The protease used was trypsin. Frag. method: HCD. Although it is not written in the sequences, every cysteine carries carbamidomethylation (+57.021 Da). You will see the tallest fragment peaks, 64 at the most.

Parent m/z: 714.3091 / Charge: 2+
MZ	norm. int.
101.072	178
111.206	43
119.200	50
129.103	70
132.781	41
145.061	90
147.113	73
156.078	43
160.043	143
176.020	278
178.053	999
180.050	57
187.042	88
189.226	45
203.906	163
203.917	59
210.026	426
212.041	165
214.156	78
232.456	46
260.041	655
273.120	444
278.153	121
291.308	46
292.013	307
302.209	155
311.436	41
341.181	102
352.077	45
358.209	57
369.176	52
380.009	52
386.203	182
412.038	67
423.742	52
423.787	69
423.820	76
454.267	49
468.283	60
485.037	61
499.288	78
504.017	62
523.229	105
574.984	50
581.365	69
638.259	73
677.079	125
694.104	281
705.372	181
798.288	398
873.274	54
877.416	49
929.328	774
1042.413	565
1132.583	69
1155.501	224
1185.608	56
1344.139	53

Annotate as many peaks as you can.
mz,ion
523.23,y4
638.26,y5
798.29,y6
929.33,y7
1042.41,y8
1155.50,y9
145.06,b2
273.12,b3
386.20,b4
499.29,b5
369.18,b4-NH3
358.21,a4
101.07,Q immonium

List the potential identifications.
SGQLLMCDTCSR
Match probability: 0.99

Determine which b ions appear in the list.
b2, b3, b4 and b5.

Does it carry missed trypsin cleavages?
No missed cleavages.

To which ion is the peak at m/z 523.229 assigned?
m/z 523.229 is due to y4, that is, the last 4 residues (TCSR), charge 1+.

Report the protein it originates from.
PHD finger protein 21A (PHF21A, Q96BD5), residues 497 to 508.